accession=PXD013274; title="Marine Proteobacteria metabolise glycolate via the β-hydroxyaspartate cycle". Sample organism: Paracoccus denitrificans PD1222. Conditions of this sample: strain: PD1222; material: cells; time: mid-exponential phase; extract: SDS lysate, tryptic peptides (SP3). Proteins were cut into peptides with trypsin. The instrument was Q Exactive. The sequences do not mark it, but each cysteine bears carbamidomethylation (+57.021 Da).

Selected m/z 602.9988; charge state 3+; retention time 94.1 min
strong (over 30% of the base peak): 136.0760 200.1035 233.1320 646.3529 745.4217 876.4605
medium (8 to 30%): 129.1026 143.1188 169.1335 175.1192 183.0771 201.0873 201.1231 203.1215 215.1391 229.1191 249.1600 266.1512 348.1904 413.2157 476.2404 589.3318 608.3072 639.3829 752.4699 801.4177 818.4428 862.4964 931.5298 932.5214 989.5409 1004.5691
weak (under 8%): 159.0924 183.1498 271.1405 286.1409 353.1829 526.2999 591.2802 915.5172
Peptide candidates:
1. IDNPPAPILMVGLQGSGK [firm]
Error: +2.0 ppm
Intensity explained: 49%
Bond coverage: 9 of 17
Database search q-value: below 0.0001
Species: Paracoccus denitrificans
Residues whose order the peaks leave open: I1-D2, N3-A6, P7-I8, G15-K18
Matched peaks:
348.1904	y4
476.2404	y5
589.3318	y6
646.3529	y7
745.4217	y8
876.4605	y9
989.5409	y10
229.1191	b2
608.3072	b6
818.4428	b8
931.5298	b9
129.1026	y1-H2O
591.2802	b6-NH3
801.4177	b8-NH3
201.1231	a2
266.1512	internal-PPA
Further peaks fit a co-eluting peptide: M[+15.9949]IAELEDAYILLHEK/3 at m/z 601.98, with y3 413.2157, y4 526.2999, y5 639.3829, y6 752.4699